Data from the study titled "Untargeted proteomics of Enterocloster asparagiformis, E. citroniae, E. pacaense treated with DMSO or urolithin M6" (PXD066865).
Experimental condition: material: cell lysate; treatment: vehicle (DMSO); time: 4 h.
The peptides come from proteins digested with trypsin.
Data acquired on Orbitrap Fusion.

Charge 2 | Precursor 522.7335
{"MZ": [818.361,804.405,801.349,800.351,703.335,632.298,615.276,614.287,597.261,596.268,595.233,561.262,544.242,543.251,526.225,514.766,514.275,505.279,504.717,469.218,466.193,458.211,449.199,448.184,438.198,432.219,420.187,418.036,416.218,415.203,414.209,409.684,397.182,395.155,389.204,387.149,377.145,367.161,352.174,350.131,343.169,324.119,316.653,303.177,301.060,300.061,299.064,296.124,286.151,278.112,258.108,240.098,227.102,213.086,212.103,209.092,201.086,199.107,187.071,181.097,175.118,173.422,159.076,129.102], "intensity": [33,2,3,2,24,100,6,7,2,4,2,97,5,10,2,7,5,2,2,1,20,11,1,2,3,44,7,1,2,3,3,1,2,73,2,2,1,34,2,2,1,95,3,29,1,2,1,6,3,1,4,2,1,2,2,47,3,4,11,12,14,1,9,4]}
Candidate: EPDAAEEQR [0.99]
Elemental formula: C41H65N13O19
Monoisotopic mass: 1043.4520 Da
Mass error: +0.5 ppm
Intensity explained: 84%
Protein: D-galactose/methyl-galactoside binding periplasmic protein MglB (CLOSTASPAR_03035, C0D198)
Location: 202-210
Precursor neutral mass: 1043.452 Da
Order not shown by the fragments: none
Ion assignments:
ion	m/z
internal DA-CO	159.076
y1	175.118
internal DA	187.071
a2	199.107
internal AE	201.086
b2-H2O	209.092
internal PD	213.086
b2	227.102
internal EQ-H2O	240.098
internal EQ	258.108
y2-NH3	286.151
y2	303.177
y5²⁺	316.653
b3-H2O	324.119
y6-H2O²⁺	343.169
y6²⁺	352.174
internal EEQ	387.149
b4-H2O	395.155
y7²⁺	409.684
y3-H2O	414.209
y3	432.219
y8²⁺	458.211
b5-H2O	466.193
y4-H2O	543.251
y4	561.262
b6-H2O	595.233
y5-H2O	614.287
y5-NH3	615.276
y5	632.298
y6	703.335
y7-H2O	800.351
y7-H2O+i	801.349
y7	818.361